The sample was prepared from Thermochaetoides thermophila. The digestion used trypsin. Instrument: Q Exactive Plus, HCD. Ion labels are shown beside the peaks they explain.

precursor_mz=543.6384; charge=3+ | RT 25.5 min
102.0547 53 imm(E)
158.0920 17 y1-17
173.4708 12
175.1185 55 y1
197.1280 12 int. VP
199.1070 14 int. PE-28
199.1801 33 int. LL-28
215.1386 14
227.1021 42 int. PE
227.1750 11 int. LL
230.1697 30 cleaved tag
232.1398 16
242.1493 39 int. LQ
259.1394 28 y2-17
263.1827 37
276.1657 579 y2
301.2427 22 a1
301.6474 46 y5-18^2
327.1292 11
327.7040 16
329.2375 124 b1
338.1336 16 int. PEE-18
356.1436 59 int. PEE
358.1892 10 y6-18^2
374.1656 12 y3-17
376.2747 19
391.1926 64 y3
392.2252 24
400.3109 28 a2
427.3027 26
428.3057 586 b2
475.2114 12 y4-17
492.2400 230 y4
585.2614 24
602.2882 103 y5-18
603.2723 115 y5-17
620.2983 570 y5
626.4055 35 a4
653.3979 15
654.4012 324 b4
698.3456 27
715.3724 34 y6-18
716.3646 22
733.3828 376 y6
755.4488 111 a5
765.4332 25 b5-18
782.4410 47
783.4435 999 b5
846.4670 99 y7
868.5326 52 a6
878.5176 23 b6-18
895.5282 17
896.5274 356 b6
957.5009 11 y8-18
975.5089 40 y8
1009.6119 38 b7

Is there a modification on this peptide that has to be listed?
Yes: a TMT 6/10/11-plex tag on the N-terminus.

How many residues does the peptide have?
12 residues long.

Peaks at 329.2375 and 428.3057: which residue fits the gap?
The gap comes to 99.0682. The residue that fits is valine (V), residue mass 99.0684.

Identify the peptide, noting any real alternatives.
- [+229.1629]-VVPEELLQTDTR, 0.99

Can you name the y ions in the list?
y1, y2, y3, y4, y5, y6, y7 and y8.

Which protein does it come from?
Plasma membrane ATPase (CTHT_0008510, G0S027, Chaetomium thermophilum), residues 71 to 82.

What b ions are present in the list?
b1, b2, b4, b5, b6 and b7.